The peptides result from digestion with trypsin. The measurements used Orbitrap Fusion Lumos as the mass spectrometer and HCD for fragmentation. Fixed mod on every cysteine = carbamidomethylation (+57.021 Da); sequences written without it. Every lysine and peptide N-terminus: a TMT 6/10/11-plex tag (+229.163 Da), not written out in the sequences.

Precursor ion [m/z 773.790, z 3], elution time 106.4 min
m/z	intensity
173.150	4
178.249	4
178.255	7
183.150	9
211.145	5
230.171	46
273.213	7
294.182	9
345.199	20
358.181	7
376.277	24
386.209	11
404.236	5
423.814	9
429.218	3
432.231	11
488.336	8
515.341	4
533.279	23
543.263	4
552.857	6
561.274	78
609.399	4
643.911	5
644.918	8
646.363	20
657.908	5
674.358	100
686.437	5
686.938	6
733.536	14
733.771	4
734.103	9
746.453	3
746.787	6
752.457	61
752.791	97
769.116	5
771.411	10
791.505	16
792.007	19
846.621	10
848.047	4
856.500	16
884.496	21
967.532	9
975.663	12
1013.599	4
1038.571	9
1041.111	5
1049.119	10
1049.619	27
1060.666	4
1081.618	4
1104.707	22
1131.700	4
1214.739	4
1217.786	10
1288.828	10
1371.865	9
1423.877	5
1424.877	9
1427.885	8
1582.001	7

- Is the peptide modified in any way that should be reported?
  Yes, list oxidation on M7.

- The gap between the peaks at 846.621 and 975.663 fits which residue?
  Measured gap 129.042 versus residue mass 129.043: a match to glutamate (E).

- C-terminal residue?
  Lysine (K)

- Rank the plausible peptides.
  DSELPIM(+15.99)AIEELKK
ID confidence: 0.99

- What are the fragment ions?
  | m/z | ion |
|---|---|
| 183.150 | internal LP-CO |
| 211.145 | internal LP |
| 230.171 | tag ion |
| 345.199 | b1 |
| 358.181 | internal PIM(+15.99) |
| 376.277 | y1 |
| 404.236 | a2 |
| 423.814 | y3++ |
| 429.218 | internal PIM(+15.99)A |
| 432.231 | b2 |
| 488.336 | y4++ |
| 533.279 | a3 |
| 543.263 | b3-H2O |
| 552.857 | y5++ |
| 561.274 | b3 |
| 609.399 | y6++ |
| 644.918 | y7++ |
| 646.363 | a4 |
| 674.358 | b4 |
| 733.536 | y2 |
| 752.457 | parent-CH4SO+++ |
| 752.791 | parent-CH4SO+++ isotope |
| 771.411 | b5 |
| 846.621 | y3 |
| 856.500 | a6 |
| 884.496 | b6 |
| 967.532 | b7-CH4SO |
| 975.663 | y4 |
| 1038.571 | b8-CH4SO |
| 1104.707 | y5 |
| 1217.786 | y6 |
| 1288.828 | y7 |
| 1371.865 | y8-CH4SO |
| 1582.001 | y10-CH4SO |

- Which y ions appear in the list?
  y1, y2, y3, y4, y5, y6 and y7.

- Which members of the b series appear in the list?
  b1, b2, b3, b4, b5 and b6.

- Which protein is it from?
  Citrate lyase alpha chain (Dhaf_4206, B8FTX1), residues 467 to 480.

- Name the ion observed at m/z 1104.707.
  The annotation at m/z 1104.707 is y5, which stands for the last 5 residues (EELKK), charge 1+.